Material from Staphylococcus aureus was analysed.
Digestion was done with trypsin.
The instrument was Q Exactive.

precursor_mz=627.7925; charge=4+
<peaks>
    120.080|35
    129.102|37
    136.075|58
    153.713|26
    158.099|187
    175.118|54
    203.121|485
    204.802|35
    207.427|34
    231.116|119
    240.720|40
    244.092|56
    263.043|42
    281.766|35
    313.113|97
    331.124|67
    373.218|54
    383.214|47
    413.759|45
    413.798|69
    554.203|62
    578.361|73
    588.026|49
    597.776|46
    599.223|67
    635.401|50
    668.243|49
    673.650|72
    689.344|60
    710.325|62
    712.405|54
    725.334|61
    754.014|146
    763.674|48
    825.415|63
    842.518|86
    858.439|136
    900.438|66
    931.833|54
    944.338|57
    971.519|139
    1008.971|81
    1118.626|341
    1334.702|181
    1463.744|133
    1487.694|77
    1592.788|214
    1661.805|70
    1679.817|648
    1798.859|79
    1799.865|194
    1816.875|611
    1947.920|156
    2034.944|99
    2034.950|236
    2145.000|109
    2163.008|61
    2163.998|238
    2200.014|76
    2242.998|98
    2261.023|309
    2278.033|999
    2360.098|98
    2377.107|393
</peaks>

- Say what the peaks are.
  175.118 = y_1 +R | 373.218 = y_3 +PT | 842.518 = y_7 | 1118.626 = y_9 +FE | 1334.702 = y_11 +TD | 1463.744 = y_12 +E | 1592.788 = y_13 +E | 1679.817 = y_14 +S | 1816.875 = y_15 +H | 1947.920 = y_16 +M | 2034.950 = y_17 +S | 2163.008 = y_18 +Q | 2278.033 = y_19 +D | 2377.107 = y_20 +V | 231.116 = b_2 +MV | 712.405 = y_6-NH3 | 1661.805 = y_14-H2O | 1798.859 = y_15-H2O | 1799.865 = y_15-NH3 | 1008.971 = y_17-H2O++ | 2145.000 = y_18-H2O | 2261.023 = y_19-NH3 | 203.121 = a_2 | 244.092 = int. DQ | 313.113 = int. DQS-H2O | 331.124 = int. DQS | 120.080 = imm(F)

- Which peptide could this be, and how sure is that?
  - MVDQSMHSEETDFELSLRPTR	almost certain, 99%

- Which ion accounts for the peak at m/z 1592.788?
  m/z 1592.788 is identified as y_13, representing the last 13 residues (EETDFELSLRPTR), charge 1+.

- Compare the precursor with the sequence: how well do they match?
  A theoretical m/z of 627.7928 puts the error at -0.5 ppm.

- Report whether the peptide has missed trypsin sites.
  No missed sites.

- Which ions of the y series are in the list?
  y1, y3, y7, y9, y11, y12, y13, y14, y15, y16, y17, y18, y19 and y20.